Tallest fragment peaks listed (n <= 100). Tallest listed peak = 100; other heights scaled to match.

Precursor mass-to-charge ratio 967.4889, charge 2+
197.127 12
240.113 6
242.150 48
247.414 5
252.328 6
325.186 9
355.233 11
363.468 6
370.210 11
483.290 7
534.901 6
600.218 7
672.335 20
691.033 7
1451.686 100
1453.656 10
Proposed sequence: GALQLPSYGLFDAGFSYK
Estimated confidence: 60%
Competing matches: other (40%)
Fragment ions: 242.150 -> b3 | 355.233 -> internal-LQL | 370.210 -> b4 | 483.290 -> b5 | 672.335 -> y6 | 1451.686 -> y13

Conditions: The sample analysed here came from Flavobacterium johnsoniae. Recorded for this sample: strain: CJ1827 (streptomycin-resistant derivative of ATCC 17061); material: cell lysate; medium: Casitone Yeast Extract (CYE); extract: anti-GFP co-immunoprecipitation after DSSO cross-linking. Protease for the digest: trypsin. Measured on Q Exactive Plus. Fragment m/z values are singly charged equivalents where a charge could be assigned, and as recorded otherwise.